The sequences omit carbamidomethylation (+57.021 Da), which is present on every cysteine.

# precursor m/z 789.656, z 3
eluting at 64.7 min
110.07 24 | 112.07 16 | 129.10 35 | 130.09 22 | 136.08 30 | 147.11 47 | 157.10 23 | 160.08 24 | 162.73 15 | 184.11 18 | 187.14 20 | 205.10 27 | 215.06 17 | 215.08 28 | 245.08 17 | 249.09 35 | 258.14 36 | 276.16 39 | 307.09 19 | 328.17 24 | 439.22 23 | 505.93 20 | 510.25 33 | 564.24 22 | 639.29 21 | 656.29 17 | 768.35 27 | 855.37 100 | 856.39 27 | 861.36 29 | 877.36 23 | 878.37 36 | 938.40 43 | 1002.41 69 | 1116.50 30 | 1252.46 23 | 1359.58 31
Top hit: M(+15.99)TLSDPSEMDELM(+15.99)SEEAYEK
How sure: 0.90
Competing matches: MTLSDPSEM(+15.99)DELM(+15.99)SEEAYEK 0.10
These differ only in where the modification sits.
Modifications: oxidation on M1 and oxidation on M13 | Molecular formula: C96H151N21O42S3 | Monoisotopic mass: 2365.9488 Da | Bonds covered: 13 of 19 | From protein: Glycine cleavage system H protein, mitochondrial (Gcsh, Q91WK5) | Residues: 144-163
Matched peaks for the leading candidate: 129.10 y1-H2O | 130.09 y1-NH3 | 136.08 imm Y | 147.11 y1 | 249.09 b2 | 258.14 y2-H2O | 276.16 y2 | 439.22 y3 | 510.25 y4 | 564.24 b5 | 639.29 y5 | 768.35 y6 | 855.37 y7 | 877.36 b8 | 1002.41 y8 | 1252.46 b11 | 1359.58 y11

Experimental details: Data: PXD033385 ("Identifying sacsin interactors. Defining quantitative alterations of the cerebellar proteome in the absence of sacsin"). The study's record names Homo sapiens and Mus musculus. The sample: strain: C57BL/6; material: cerebellum; genotype: wild type; extract: whole tissue lysate (8 M urea); method: Orbitrap Exploris 480. The proteins were cleaved with trypsin. Fragmentation used: HCD.